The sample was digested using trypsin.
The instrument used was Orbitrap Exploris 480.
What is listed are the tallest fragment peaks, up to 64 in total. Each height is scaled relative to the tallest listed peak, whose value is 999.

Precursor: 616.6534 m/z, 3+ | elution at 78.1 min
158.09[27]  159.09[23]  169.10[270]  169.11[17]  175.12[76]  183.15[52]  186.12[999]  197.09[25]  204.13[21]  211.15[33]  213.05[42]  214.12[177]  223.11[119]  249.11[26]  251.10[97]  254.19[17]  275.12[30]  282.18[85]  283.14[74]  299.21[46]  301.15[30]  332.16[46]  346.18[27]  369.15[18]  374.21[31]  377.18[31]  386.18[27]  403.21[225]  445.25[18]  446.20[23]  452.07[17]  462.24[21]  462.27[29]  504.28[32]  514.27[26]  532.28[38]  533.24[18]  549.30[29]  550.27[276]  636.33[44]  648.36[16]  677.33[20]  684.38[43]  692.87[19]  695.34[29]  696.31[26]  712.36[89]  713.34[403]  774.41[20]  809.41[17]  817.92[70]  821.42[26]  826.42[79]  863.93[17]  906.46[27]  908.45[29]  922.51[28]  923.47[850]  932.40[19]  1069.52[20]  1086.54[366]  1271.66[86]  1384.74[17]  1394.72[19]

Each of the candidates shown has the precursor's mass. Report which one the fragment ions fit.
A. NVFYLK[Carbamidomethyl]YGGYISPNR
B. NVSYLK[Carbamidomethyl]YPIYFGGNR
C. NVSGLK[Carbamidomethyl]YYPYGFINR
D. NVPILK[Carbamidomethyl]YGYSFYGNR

B, NVSYLK[Carbamidomethyl]YPIYFGGNR.

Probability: 90%
Assignments:
175.12  y1+ +R
346.18  y3+ +GN
403.21  y4+ +G
550.27  y5+ +F
713.34  y6+ +Y
826.42  y7+ +I
923.47  y8+ +P
462.24  y8++
1086.54  y9+ +Y
1271.66  y10+ +K[Carbamidomethyl]
636.33  y10++
1384.74  y11+ +L
692.87  y11++
774.41  y12++ +Y
817.92  y13++ +S
214.12  b2+ +NV
301.15  b3+ +S
158.09  y1-NH3+
386.18  y4-NH3+
533.24  y5-NH3+
696.31  y6-NH3+
906.46  y8-NH3+
1069.52  y9-NH3+
197.09  b2-NH3+
283.14  b3-H2O+
446.20  b4-H2O+
908.45  b7-NH3+
186.12  a2+
183.15  internal PI-CO
211.15  internal PI
223.11  internal SY-CO
251.10  internal SY
299.21  internal LK[Carbamidomethyl]
374.21  internal YPI
462.27  internal YLK[Carbamidomethyl]
549.30  internal SYLK[Carbamidomethyl]